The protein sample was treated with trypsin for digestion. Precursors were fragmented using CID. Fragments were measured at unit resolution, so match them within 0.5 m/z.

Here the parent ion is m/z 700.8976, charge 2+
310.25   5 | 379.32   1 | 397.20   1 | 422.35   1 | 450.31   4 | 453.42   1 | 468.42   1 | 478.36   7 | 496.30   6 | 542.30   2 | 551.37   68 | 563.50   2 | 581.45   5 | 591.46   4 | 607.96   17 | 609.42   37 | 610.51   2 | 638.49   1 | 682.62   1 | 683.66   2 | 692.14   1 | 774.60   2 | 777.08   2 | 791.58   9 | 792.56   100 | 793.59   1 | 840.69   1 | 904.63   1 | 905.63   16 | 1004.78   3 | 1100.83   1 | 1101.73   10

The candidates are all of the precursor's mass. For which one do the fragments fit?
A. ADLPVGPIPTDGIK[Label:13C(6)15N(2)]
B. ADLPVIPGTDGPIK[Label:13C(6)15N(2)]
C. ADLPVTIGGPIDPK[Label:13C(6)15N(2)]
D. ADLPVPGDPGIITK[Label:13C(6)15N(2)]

Option B, ADLPVIPGTDGPIK[Label:13C(6)15N(2)]. Matched ions (b and y): 9 for A, 12 for B, 8 for C and 8 for D.

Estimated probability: 0.99
Identified fragments: 422.35 (y4) | 478.36 (b5-H2O) | 496.30 (b5) | 551.37 (y11++) | 581.45 (a6) | 591.46 (b6-H2O) | 607.96 (y12++) | 609.42 (b6) | 610.51 (b6 isotope) | 792.56 (y8) | 793.59 (y8 isotope) | 905.63 (y9) | 1004.78 (y10) | 1101.73 (y11)